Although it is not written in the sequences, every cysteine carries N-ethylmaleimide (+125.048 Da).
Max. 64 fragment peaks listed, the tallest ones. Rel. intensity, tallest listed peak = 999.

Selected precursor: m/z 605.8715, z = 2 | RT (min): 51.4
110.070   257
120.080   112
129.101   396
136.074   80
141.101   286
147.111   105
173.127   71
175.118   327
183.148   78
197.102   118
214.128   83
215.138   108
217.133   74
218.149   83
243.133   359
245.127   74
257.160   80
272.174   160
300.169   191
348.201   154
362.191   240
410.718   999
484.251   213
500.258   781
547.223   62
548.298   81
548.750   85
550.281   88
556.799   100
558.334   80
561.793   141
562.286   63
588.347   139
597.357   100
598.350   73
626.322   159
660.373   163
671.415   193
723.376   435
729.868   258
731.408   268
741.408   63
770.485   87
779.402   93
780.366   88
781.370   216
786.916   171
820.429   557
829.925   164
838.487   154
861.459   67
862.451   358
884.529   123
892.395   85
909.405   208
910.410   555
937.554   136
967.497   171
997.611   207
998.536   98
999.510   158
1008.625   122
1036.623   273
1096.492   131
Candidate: GRLNVLANVVR
Confidence: very strong
Modified residues: none | Calculated mass: 1209.7306 Da | Precursor mass error: -1.8 ppm | Backbone bonds with an ion: 8 of 10 | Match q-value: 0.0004 | Precursor neutral mass: 1209.728 Da
Assigned peaks: y1 at 175.118; b2-NH3 at 197.102; b2 at 214.128; y2-NH3 at 257.160; y5 at 558.334; precursor-NH3^2 at 597.357; y6 at 671.415; y7 at 770.485; b8 at 838.487; y8 at 884.529; b9 at 937.554; y9 at 997.611; a10 at 1008.625; b10 at 1036.623

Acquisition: Species in the dataset: Yarrowia lipolytica and Rhodotorula toruloides. The sample: strain: IFO0880; material: cells; method: label-free data-dependent acquisition, Orbitrap Fusion Lumos. Proteolysis was carried out with trypsin. Fragmentation | HCD.